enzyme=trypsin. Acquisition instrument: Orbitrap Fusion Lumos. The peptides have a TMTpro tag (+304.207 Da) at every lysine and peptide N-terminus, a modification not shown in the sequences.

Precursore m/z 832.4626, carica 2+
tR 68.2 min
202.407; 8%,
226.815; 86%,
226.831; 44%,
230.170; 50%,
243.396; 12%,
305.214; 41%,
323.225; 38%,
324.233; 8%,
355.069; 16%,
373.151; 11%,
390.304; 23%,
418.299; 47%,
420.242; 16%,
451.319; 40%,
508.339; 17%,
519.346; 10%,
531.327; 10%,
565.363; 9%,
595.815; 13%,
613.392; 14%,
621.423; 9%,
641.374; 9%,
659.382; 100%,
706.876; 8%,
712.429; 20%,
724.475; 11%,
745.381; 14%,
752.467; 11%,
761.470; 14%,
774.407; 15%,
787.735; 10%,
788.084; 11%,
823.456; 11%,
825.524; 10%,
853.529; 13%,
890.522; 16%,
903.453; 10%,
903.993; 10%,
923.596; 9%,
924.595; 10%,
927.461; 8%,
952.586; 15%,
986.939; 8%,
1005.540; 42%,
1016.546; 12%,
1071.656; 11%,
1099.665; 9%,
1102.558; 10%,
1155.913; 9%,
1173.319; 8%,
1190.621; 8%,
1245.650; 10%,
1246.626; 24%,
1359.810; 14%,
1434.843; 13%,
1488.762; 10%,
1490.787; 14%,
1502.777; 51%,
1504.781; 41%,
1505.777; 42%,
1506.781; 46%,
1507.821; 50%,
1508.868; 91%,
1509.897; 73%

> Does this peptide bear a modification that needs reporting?
The answer is no.

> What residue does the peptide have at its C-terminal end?
Arginine, symbol R.

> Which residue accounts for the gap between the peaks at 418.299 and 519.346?
The spacing comes out at 101.047. That corresponds to threonine (T), residue mass 101.048.

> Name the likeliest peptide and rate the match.
- LTELEDQGLVSR [near certain]

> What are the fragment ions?
531.327 -> y5, 659.382 -> y6 +Q, 774.407 -> y7 +D, 903.453 -> y8 +E, 1016.546 -> y9 +L, 1246.626 -> y11 +TE, 418.299 -> b1 +L, 519.346 -> b2 +T, 761.470 -> b4 +EL, 890.522 -> b5 +E, 1005.540 -> b6 +D, 1190.621 -> b8 +QG, 641.374 -> y6-18, 390.304 -> a1, 823.456 -> precursor-18^2+, 305.214 -> tag ion

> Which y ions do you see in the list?
y5, y6, y7, y8, y9 and y11.

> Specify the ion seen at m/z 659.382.
Assignment for m/z 659.382: y6, i.e. the last 6 residues (QGLVSR), charge 1+.

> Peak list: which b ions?
b1, b2, b4, b5, b6 and b8.